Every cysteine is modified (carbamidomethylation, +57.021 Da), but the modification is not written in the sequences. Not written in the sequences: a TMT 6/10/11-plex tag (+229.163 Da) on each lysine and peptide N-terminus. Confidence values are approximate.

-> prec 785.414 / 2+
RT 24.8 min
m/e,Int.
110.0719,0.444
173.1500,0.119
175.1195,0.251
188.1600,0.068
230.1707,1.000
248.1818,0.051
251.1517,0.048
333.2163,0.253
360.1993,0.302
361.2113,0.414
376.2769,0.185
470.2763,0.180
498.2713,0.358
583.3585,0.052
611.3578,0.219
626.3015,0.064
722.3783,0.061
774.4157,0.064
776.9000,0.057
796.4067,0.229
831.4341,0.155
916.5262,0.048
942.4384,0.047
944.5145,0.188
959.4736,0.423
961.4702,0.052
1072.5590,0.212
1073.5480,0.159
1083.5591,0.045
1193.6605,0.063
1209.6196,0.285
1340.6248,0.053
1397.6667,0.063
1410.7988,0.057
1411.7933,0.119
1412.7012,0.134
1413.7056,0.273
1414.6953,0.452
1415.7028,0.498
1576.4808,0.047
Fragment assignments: 175.1195: y1+, 360.1993: y3+, 626.3015: y5+, 796.4067: y7+, 959.4736: y8+, 1072.5590: y9+, 1209.6196: y10+, 361.2113: b1+, 498.2713: b2+, 611.3578: b3+, 774.4157: b4+, 831.4341: b5+, 944.5145: b6+, 942.4384: y8-NH3+, 333.2163: a1+, 470.2763: a2+, 583.3585: a3+, 916.5262: a6+, 776.9000: p-NH3++, 251.1517: int. HL, 110.0719: immonium H, 230.1707: cleaved tag
First choice: MHLYGLHEGQR
Certainty: very high
Modified residues: only the fixed ones
Molecular formula: C66[13C]4H109N20[15N]O18S
Monoisotopic mass: 1568.8085 Da
Share of listed intensity explained: 68%
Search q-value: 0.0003
Organism: Homo sapiens
Neutral mass: 1568.813 Da
Residues whose order the peaks leave open: H7-E8, G9-Q10

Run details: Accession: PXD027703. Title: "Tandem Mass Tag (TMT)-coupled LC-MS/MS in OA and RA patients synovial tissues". Sample: Homo sapiens. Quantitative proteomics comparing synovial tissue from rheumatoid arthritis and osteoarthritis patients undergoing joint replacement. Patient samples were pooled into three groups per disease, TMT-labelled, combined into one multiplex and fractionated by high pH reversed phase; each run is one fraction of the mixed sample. Experimental condition: run type: fraction series; material: synovial tissue; mixed groups: rheumatoid arthritis pools and osteoarthritis pools; extract: high pH reversed-phase peptide fraction. The proteins had been digested by trypsin. The peptide ions were fragmented by HCD; the mass spectrometer was Q Exactive.